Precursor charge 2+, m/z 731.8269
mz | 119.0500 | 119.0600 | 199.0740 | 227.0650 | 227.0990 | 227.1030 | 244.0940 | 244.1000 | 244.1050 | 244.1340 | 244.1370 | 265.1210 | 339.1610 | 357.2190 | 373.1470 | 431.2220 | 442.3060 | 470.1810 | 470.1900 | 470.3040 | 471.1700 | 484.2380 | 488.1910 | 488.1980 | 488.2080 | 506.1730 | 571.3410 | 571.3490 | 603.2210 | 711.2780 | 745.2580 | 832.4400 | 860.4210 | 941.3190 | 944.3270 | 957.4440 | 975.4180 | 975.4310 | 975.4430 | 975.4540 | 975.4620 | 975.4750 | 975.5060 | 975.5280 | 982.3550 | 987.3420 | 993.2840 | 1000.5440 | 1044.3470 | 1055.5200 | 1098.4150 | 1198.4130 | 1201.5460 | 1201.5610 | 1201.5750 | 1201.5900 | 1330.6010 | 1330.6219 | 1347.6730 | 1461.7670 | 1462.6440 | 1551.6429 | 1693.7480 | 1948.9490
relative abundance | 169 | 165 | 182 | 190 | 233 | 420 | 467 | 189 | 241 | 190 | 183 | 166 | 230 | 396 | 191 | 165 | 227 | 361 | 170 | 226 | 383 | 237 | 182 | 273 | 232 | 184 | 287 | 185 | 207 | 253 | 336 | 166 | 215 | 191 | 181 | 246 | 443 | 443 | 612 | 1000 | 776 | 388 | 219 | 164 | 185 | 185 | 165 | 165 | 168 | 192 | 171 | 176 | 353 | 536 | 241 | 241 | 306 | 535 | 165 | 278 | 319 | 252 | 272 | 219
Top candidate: KDLLTCWDPEEN
P(correct): 99%
Chemical formula: C63H95N15O23S; Precursor mass error: -3.7 ppm; Share of listed intensity explained: 32%; Bond coverage: 8 of 11; From protein: HLA class II histocompatibility antigen, DM beta chain (HLA-DMB, P28068); Protein positions: 48-59; Organism: Homo sapiens; Order not fixed by the main ion series: K1-D2, C6-W7, P9-E10
Matched peaks: 227.1030 (b2-NH3) | 244.0940 (y2-H2O) | 244.1340 (b2) | 357.2190 (b3) | 442.3060 (a4) | 470.1900 (y4-H2O) | 470.3040 (b4) | 471.1700 (y4-NH3) | 488.1980 (y4) | 506.1730 (TCWD internal) | 571.3410 (b5) | 603.2210 (y5) | 832.4400 (a7) | 860.4210 (b7) | 957.4440 (b8-H2O) | 975.4620 (b8) | 1201.5610 (b10) | 1330.6010 (b11)

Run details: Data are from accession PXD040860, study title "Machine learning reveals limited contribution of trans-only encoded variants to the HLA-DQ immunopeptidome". The analysed material came from Homo sapiens. Protease treatment was omitted before the peptides were measured. The instrument was TripleTOF 5600.